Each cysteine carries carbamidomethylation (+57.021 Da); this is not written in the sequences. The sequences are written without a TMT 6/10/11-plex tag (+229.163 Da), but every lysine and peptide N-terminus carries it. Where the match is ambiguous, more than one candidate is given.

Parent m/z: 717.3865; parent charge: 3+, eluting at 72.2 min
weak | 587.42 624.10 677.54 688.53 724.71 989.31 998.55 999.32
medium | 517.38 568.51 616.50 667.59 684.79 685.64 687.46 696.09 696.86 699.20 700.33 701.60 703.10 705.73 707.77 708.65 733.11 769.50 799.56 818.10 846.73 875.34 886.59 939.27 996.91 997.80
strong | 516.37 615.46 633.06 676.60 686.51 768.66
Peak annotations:
516.37 → y5
517.38 → y5 isotope
568.51 → b8^2+
615.46 → y6
616.50 → y6 isotope
633.06 → b9^2+
667.59 → b10-18^2+
676.60 → b10^2+
686.51 → y7
733.11 → b11^2+
768.66 → b12^2+
799.56 → y8
818.10 → b13^2+
846.73 → b14^2+
875.34 → y16^2+ or b15^2+
886.59 → y9
939.27 → b16^2+
Peptide call: GDRFETLSESLAVGGQVR
Match probability: 99%
Lower-ranked matches: none
Elemental formula: C89[13C]4H153N26[15N]O31
Monoisotopic mass: 2149.1330 Da
Precursor error: +2.2 ppm
Bonds covered: 8 of 17
Order not fixed by the main ion series: G1-S8, G15-Q16, V17-R18

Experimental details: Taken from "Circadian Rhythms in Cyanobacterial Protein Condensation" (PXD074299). This one is from Synechococcus elongatus PCC 7942 = FACHB-805. The peptides result from digestion with trypsin. The fragmentation method was CID, and the measurements were made on Orbitrap Fusion Lumos. Low-resolution MS/MS; allow 0.5 m/z on fragment masses.